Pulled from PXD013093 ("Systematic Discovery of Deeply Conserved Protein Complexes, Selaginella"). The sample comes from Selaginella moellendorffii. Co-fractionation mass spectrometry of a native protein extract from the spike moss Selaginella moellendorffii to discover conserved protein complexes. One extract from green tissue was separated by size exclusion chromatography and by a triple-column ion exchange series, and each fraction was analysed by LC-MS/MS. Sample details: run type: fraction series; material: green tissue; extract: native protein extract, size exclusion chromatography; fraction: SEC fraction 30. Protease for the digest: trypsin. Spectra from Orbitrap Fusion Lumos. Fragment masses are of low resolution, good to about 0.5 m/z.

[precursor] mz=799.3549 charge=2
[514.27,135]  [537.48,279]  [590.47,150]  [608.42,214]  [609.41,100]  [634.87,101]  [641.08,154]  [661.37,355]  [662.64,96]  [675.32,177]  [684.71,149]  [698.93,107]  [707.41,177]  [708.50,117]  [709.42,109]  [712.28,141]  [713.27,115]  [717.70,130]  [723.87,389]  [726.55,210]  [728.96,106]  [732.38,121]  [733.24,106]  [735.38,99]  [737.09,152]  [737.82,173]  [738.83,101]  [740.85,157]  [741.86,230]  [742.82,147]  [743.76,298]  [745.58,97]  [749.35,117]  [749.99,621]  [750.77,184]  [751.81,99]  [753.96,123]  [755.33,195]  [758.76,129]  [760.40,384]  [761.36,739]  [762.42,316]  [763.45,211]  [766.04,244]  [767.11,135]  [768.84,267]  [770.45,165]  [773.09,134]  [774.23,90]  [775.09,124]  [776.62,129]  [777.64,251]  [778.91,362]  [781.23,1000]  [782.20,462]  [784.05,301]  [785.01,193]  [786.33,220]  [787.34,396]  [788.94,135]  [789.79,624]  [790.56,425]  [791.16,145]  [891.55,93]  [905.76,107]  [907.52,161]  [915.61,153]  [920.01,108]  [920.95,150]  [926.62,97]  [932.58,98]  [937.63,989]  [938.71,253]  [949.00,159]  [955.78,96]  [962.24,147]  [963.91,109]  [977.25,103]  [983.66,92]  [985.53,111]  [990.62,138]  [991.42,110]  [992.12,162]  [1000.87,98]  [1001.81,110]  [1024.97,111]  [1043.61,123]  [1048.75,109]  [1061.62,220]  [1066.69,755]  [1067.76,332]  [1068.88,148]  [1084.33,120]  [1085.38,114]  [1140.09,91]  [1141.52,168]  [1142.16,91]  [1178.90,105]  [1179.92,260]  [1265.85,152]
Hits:
- DDSTLEN[+0.9840]DVAGFASR (95%)
Mods: deamidation on N7; Molecular formula: C65H100N18O29; Theoretical neutral mass: 1596.6904 Da; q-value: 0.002; Residues the ladder does not order: D1-L5, N7-D8, G11-R15
Assignments: y_9 at 937.63, y_10 at 1066.69, b_6 at 661.37, y_10 iso1 at 1067.76, y_5 at 537.48, y_9 iso1 at 938.71, b_10 at 1061.62, y_6 at 608.42, y_6-H2O or y_11 2+ at 590.47, b_9 at 990.62, b_10-H2O at 1043.61, y_6 iso1 at 609.41, b_8 at 891.55